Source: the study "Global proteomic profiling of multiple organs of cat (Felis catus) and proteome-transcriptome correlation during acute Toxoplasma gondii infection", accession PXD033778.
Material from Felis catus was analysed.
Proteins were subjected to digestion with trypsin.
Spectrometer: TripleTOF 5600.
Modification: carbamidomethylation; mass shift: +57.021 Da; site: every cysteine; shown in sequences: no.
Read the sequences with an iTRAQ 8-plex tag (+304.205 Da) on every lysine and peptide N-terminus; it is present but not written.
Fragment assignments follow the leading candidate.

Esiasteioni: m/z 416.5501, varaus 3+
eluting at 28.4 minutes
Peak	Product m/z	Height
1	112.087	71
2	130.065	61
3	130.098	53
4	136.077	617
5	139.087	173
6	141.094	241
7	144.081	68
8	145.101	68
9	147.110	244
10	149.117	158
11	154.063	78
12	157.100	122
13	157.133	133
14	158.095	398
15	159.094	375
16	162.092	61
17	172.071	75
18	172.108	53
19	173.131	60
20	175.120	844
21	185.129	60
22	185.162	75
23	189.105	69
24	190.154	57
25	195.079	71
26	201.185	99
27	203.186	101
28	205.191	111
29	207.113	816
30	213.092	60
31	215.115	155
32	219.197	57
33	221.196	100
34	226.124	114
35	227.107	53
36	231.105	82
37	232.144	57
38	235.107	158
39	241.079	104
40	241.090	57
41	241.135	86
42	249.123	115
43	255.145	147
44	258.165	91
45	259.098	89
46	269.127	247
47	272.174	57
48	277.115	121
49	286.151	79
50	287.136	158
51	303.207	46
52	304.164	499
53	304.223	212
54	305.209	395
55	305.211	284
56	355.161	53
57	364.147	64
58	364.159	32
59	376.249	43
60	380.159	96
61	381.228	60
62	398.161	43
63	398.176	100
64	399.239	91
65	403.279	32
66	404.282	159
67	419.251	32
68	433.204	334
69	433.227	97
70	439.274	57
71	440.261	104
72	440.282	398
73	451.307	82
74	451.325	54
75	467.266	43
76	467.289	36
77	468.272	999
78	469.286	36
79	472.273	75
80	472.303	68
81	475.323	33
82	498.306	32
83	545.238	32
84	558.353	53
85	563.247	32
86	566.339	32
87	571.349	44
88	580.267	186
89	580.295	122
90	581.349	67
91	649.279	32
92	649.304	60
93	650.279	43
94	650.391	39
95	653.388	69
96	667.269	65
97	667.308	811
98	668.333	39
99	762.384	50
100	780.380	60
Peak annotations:
  175.120 y1 +R
  304.164 y2 +E
  433.204 y3 +E
  580.267 y4 +F
  667.308 y5 +S
  780.380 y6 +I
  468.272 b1 +Y
  581.349 b2 +I
  158.095 y1-NH3
  286.151 y2-H2O
  287.136 y2-NH3
  563.247 y4-NH3
  649.304 y5-H2O
  650.279 y5-NH3
  762.384 y6-H2O
  650.391 b3-H2O
  440.282 a1
  207.113 int SF-CO
  235.107 int SF
  249.123 int FE-CO
  277.115 int FE
  364.147 int SFE
  112.087 imm. R-NH3
  136.077 imm. Y
  305.211 intact tag
Rank 1: YISFEER
Chance of being right: 0.99
Close rivals: none found
Mods: only the fixed ones | Formula: C50[13C]7H86N13[15N]O17 | Precursor mass error: -17.3 ppm | Share of listed intensity explained: 52% | Bond coverage: 6 of 6 | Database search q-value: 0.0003 | Species: Felis catus | Observed mass: 1246.628 Da | Residues whose order the peaks leave open: none